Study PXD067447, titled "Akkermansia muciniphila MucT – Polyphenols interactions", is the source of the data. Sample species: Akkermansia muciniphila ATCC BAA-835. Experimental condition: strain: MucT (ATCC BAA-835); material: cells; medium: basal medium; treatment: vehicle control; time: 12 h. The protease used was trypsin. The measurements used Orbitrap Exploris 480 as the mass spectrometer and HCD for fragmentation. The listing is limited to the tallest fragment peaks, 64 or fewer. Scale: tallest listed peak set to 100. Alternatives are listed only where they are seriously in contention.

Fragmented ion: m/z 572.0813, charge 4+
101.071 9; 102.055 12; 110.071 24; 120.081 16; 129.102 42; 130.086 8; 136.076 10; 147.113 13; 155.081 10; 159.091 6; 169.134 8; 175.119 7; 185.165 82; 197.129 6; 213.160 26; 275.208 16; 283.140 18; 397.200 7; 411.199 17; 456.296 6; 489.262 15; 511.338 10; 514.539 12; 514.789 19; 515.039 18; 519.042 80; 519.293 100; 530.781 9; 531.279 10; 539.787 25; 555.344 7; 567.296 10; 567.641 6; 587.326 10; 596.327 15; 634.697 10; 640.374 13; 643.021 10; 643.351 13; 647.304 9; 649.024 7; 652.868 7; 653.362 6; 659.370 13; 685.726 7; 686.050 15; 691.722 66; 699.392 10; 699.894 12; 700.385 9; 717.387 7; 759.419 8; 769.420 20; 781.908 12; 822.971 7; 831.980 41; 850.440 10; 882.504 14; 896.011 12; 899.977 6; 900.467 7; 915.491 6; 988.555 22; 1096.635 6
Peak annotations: {"y1 +K": 147.113, "y2 +K": 275.208, "y4 +HV": 511.338, "y5 +E": 640.374, "y6 +E": 769.420, "y7 +L": 882.504, "y9 +TL": 1096.635, "y14^2": 831.980, "y15^2 +Q": 896.011, "y17^2 +GQ": 988.555, "y17^3": 659.370, "y18^3 +P": 691.722, "y18^4": 519.042, "b2 +LV": 213.160, "y1-H2O": 129.102, "y1-NH3": 130.086, "y14-H2O^2": 822.971, "a2": 185.165, "int PGQ": 283.140, "int PGQQ": 411.199, "imm. Q": 101.071, "imm. E": 102.055, "imm. H": 110.071, "y18^4 iso1": 519.293}
Hits:
- LVPGQQPERIATLLEEHVKK	firm, 99%
Modified residues: none
Formula: C102H173N29O30
Calculated monoisotopic mass: 2284.2903 Da
Share of listed intensity explained: 62%
Bonds covered: 11 of 19
Protein: Peptidase M20 (Amuc_1759, B2UMM1)
Precursor neutral mass: 2284.296 Da
Residues whose order the peaks leave open: L1-V2, G4-Q5, P7-A11, T12-L13, H17-V18